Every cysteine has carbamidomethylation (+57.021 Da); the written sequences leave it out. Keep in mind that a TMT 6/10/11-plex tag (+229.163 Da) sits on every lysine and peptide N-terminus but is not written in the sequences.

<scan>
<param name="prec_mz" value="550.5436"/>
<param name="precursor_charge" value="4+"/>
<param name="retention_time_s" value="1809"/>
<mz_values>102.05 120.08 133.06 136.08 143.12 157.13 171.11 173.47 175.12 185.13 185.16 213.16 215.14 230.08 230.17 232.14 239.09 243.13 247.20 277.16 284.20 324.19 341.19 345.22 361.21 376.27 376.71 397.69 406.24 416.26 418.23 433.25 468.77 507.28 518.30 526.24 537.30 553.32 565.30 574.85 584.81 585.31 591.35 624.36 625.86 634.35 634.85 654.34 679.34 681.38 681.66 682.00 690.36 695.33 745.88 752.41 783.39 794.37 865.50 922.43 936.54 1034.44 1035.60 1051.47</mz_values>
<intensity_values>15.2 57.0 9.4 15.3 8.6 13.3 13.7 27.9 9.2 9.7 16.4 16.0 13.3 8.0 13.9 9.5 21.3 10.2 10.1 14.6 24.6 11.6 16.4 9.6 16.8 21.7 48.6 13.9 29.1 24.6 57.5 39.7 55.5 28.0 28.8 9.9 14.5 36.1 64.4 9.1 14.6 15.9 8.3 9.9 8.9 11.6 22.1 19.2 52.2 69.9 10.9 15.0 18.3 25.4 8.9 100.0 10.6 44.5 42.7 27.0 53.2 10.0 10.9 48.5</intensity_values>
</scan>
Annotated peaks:
102.05	Imm-E
120.08	Imm-F
143.12	int. VA-CO
157.13	int. AL-CO
171.11	int. VA
175.12	y1
185.13	int. AL
185.16	int. IV-CO
213.16	int. IV
215.14	int. EI-CO
230.08	int. ND
230.17	cleaved tag
232.14	y2
243.13	int. EI
277.16	y5^2
284.20	int. IVA
341.19	y7^2
345.22	y3
361.21	b1
376.71	y8^2
416.26	y4
418.23	b2
433.25	y9^2
468.77	y10^2
518.30	y11^2
537.30	a3
553.32	y5
565.30	b3
574.85	y12^2
624.36	y6
679.34	b4
681.38	y7
752.41	y8
794.37	b5
865.50	y9
922.43	b6
936.54	y10
1034.44	b7-NH3
1035.60	y11
1051.47	b7
Proposed peptides:
  MGFNDQEIVALAGAHALGR (0.99)
Formula: C93[13C]4H156N27[15N]O28S
Calculated mass: 2198.1469 Da
Precursor mass error: -0.7 ppm
Share of listed intensity explained: 75%
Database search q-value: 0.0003
Taxon: Chaetomium thermophilum
Order not shown by the fragments: none

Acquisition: The sample was obtained from Thermochaetoides thermophila. Sample details: strain: CGMCC 3.17990; material: mycelium; medium: CCM medium; time: 3 days growth; temperature: 30, 50 and 55 °C mixed in one TMT set; fraction: 11. The peptides come from proteins digested with trypsin. Fragmentation was carried out by HCD, with Q Exactive Plus as the instrument.